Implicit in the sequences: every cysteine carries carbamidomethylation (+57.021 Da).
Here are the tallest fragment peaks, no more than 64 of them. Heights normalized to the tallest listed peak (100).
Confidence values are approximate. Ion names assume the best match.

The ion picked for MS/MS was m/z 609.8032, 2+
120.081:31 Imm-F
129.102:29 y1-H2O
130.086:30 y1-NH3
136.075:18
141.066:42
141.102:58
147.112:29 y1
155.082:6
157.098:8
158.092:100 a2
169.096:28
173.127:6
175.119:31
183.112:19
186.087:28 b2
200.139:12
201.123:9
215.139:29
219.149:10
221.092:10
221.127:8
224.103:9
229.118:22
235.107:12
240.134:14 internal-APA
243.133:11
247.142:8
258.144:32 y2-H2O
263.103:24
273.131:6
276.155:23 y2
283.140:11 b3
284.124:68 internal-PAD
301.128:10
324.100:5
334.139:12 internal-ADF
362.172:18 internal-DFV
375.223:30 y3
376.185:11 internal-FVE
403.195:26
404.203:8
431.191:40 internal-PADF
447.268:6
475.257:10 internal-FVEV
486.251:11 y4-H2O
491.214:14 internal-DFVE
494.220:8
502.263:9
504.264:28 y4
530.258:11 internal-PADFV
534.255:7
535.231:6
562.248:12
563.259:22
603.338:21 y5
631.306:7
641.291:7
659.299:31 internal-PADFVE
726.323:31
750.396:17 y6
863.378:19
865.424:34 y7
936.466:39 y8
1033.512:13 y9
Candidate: NAPADFVEVEK [99%]
Formula: C54H83N13O19 | Calculated monoisotopic mass: 1217.5928 Da | Intensity explained: 56% | From protein: 2',3'-cyclic-nucleotide 2'-phosphodiesterase/3'-nucleotidase (cpdB, B4F2Y1) | Species: Proteus mirabilis

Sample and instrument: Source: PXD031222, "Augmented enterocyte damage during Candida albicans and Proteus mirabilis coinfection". The study covers Candida albicans and Proteus mirabilis HI4320. Conditions of this sample: strain: HI4320; medium: KBM cell culture medium; treatment: none (unconditioned medium); time: 5 h. The proteins were cleaved with trypsin. Spectrometer: Q Exactive HF.